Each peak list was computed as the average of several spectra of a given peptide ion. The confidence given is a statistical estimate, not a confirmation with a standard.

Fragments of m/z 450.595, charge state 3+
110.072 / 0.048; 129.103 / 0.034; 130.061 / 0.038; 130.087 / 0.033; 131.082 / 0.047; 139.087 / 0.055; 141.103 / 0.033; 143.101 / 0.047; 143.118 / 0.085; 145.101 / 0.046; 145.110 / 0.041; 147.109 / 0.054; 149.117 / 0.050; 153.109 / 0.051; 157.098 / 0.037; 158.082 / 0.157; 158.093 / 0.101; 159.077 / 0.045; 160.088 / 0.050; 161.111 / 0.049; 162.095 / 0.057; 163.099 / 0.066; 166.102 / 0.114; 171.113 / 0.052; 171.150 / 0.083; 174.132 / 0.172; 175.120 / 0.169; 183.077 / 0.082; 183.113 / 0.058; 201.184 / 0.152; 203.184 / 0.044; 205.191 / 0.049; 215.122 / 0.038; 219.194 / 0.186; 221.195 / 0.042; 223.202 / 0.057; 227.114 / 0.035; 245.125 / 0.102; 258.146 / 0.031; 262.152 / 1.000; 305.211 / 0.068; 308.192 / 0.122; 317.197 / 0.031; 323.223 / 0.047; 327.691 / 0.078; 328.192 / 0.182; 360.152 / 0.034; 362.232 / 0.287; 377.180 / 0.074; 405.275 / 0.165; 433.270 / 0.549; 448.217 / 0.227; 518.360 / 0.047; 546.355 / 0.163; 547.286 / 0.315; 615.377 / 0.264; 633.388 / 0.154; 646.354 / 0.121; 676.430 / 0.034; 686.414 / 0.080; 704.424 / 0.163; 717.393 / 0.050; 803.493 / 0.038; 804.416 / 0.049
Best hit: [+304.2054]-GALSAVVADSR
Match probability: 99%
Formula: C50[13C]7H100N17[15N]O19 | Source protein: Large ribosomal subunit protein uL10 (rplJ, P0A7J3)
Matched peaks:
m/z 175.120: y1
m/z 262.152: y2
m/z 377.180: y3
m/z 448.217: y4
m/z 547.286: y5
m/z 646.354: y6
m/z 717.393: y7
m/z 804.416: y8
m/z 362.232: b1
m/z 433.270: b2
m/z 546.355: b3
m/z 633.388: b4
m/z 704.424: b5
m/z 803.493: b6
m/z 158.093: y1-NH3
m/z 245.125: y2-NH3
m/z 360.152: y3-NH3
m/z 615.377: b4-H2O
m/z 686.414: b5-H2O
m/z 405.275: a2
m/z 518.360: a3
m/z 676.430: a5
m/z 131.082: int(SA-CO)
m/z 143.118: int(AV-CO)
m/z 159.077: int(SA)
m/z 171.113: int(AV)
m/z 258.146: int(SAV)
m/z 305.211: cleaved tag

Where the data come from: The analysed material came from Escherichia coli. Fragmentation method: HCD.